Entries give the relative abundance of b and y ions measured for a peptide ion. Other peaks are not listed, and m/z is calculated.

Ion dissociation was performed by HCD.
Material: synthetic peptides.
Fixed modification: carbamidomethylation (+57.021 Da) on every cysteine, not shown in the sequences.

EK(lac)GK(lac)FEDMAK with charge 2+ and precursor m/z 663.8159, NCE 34
147.113|100 y1,218.150|80 y2,349.190|54 y3,464.217|51 y4,740.328|46 y6,593.260|33 y5,
330.166|30 b2,997.466|28 y8

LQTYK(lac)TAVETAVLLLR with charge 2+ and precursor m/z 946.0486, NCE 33
1185.720|100 y11,1084.672|56 y10,1385.836|46 y12,914.567|46 y8,1013.635|44 y9,242.150|38 b2,
1649.947|28 y14,343.198|21 b3,1548.900|20 y13,785.524|19 y7,175.119|14 y1,514.371|10 y4,
401.287|8 y3,684.477|8 y6,288.203|6 y2,613.440|6 y5,506.261|2 b4,706.377|2 b5,
878.462|1 b7,689.367|1 b12++,693.422|1 y12++

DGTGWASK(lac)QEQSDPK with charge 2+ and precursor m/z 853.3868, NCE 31
244.166|100 y2,1189.570|43 y10,1118.532|33 y9,588.241|23 b6,831.384|16 y7,1031.500|15 y8,
359.193|13 y3,875.389|12 b8,446.225|12 y4,517.204|11 b5,147.113|10 y1,331.125|10 b4,
703.326|9 y6,574.283|7 y5,274.103|7 b3,1132.491|6 b10,173.056|4 b2,516.254|3 y8++,
688.328|2 y11++,675.273|2 b7,1375.649|1 y11,1260.549|1 b11,1347.581|1 b12,1432.670|1 y12,
438.198|1 b8++,595.288|1 y10++,1003.448|1 b9,502.228|1 b9++,795.873|1 y14++,1462.608|1 b13,
1533.718|1 y13

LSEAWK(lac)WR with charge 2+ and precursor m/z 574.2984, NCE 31
818.431|100 y5,747.394|88 y4,1034.505|83 y7,947.473|73 y6,561.314|55 y3,201.123|47 b2,
361.198|42 y2,175.119|30 y1,374.200|16 y4++,330.166|13 b3,401.203|9 b4,787.398|3 b6,
517.756|2 y7++,587.282|2 b5,409.719|1 y5++,474.240|1 y6++,973.478|1 b7

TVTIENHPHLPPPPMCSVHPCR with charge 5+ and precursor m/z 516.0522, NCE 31
175.119|100 y1,201.123|78 b2,620.773|48 y10++,572.246|42 y9++,478.886|38 y12+++,432.202|27 y3,
795.400|23 b7,571.801|19 b10++,569.261|18 y4,759.028|16 y19+++,669.299|15 y11++,717.826|14 y12++,
668.330|13 y5,915.392|9 y7,620.328|9 b11++,302.171|8 b3,523.720|7 y8++,668.854|7 b12++,
510.940|7 b14+++,1029.511|6 b9,678.319|6 y17+++,721.333|4 y18+++,446.535|4 y11+++,1143.486|3 y9,
285.134|3 y4++,755.362|2 y6,415.255|2 b4,381.537|2 b10+++,1046.433|2 y8,414.184|1 y10+++,
1240.538|1 y10,911.442|1 b16++,1004.493|1 b18++,334.668|1 y5++,640.304|1 y16+++

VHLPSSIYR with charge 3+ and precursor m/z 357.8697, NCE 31
338.182|100 y2,350.219|48 b3,175.119|37 y1,237.135|32 b2,451.266|25 y3,538.298|14 y4,
621.336|13 b6,226.137|6 y3++,313.169|6 y5++,534.303|6 b5,224.139|3 b4++,625.330|3 y5,
169.595|2 y2++,269.653|2 y4++,734.420|1 b7,722.383|1 y6,447.271|1 b4,175.613|1 b3++

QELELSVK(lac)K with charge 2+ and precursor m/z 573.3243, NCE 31
347.229|100 y2,147.113|94 y1,646.413|92 y5,533.329|88 y4,258.108|46 b2,775.456|43 y6,
888.540|37 y7,446.297|26 y3,371.193|16 b3,799.420|16 b7,500.235|15 b4,1017.583|10 y8,
999.536|1 b8

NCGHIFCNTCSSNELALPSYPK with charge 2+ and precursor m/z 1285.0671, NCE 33
591.314|100 y5,244.166|82 y2,469.161|65 b4,582.245|40 b5,729.314|21 b6,841.311|20 b14++,
704.398|18 y6,1865.736|15 b16,407.229|15 y3,275.081|13 b2,147.113|11 y1,889.344|10 b7,
775.435|10 y7,1017.562|9 y9,494.261|8 y4

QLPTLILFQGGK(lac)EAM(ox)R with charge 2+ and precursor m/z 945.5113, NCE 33
1224.604|100 y10,1111.520|94 y9,836.393|62 y7,964.452|58 y8,1337.688|52 y11,242.150|46 b2,
1648.873|37 y14,175.119|35 y1,553.334|23 b5,666.419|22 b6,440.250|17 b4,779.372|15 y6,
393.191|13 y3,339.203|13 b3,522.234|11 y4,1450.772|10 y12

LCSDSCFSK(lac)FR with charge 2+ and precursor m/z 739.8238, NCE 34
756.404|100 y5,609.336|94 y4,175.119|69 y1,322.187|48 y2,522.303|38 y3,361.154|8 b3,
458.721|5 y6++

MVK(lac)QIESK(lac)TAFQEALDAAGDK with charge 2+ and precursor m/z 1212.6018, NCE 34
431.232|100 b3,760.384|66 y8,1164.553|62 y11,576.262|59 y6,1336.638|56 y13,390.198|54 y4,
461.235|49 y5,1623.786|44 y15,559.291|43 b4,689.346|36 y7,147.113|35 y1,319.161|35 y3,
889.426|30 y9

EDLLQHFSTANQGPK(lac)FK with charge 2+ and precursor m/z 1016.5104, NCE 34
245.077|100 b2,358.161|98 b3,1296.658|67 y11,648.372|63 y5,1149.590|59 y10,294.181|55 y2,
1433.717|53 y12,591.350|51 y4,147.113|36 y1

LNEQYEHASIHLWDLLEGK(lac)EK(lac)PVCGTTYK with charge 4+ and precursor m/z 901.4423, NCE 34
925.447|100 y8,868.905|28 b14++,1046.510|11 b17++,569.293|10 y5,1239.600|8 b20++,661.810|7 b11++,
718.352|7 b12++,1075.021|7 b18++,1322.612|6 b11,1175.079|6 b19++,147.113|6 y1,1185.553|6 b10,
228.134|5 b2,981.989|5 b16++,1435.696|5 b12,1072.469|4 b9,411.224|4 y3,1098.531|4 b27+++,
811.392|4 b13++,310.176|3 y2,1736.803|3 b14,648.299|3 b5,357.177|3 b3,985.437|3 b8,
1849.887|2 b15,485.235|2 b4,512.271|2 y4,1437.719|2 b23++